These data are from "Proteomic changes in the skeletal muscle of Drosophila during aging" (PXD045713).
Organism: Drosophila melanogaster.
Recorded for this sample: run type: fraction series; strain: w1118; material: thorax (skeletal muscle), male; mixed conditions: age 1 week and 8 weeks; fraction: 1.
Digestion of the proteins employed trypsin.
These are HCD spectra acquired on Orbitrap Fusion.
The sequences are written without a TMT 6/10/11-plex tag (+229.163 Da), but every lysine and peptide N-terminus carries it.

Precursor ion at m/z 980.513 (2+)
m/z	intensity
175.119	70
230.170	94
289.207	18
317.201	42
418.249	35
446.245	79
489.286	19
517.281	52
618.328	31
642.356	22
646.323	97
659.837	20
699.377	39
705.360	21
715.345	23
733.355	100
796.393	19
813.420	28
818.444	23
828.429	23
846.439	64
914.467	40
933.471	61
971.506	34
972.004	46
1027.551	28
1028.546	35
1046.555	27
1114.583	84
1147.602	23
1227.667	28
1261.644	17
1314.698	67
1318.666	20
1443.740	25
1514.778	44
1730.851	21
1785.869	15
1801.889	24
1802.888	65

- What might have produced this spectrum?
  1. SEAESISLTNGPVAAER (0.99)

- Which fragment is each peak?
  {"y1": 175.119, "y6": 642.356, "y7": 699.377, "y8": 813.420, "y9": 914.467, "y10": 1027.551, "y11": 1114.583, "y12": 1227.667, "y13": 1314.698, "y14": 1443.740, "b1": 317.201, "b2": 446.245, "b3": 517.281, "b4": 646.323, "b5": 733.355, "b6": 846.439, "b7": 933.471, "b8": 1046.555, "b9": 1147.602, "b10": 1261.644, "b11": 1318.666, "b13": 1514.778, "y8-17": 796.393, "b5-18": 715.345, "b6-18": 828.429, "b8-18": 1028.546, "a1": 289.207, "a2": 418.249, "a3": 489.286, "a4": 618.328, "a5": 705.360, "a6": 818.444, "precursor-18^2": 971.506, "precursor-17^2": 972.004, "whole tag": 230.170}

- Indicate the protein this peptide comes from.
  Serine protease inhibitor 42Dd (Spn42Dd, Q7YTY6), residues 122 to 138.

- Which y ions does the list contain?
  y1, y6, y7, y8, y9, y10, y11, y12, y13 and y14.

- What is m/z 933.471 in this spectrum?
  The ion observed at m/z 933.471 is b7. It represents the first 7 residues (SEAESIS), charge 1+.

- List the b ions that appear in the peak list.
  b1, b2, b3, b4, b5, b6, b7, b8, b9, b10, b11 and b13.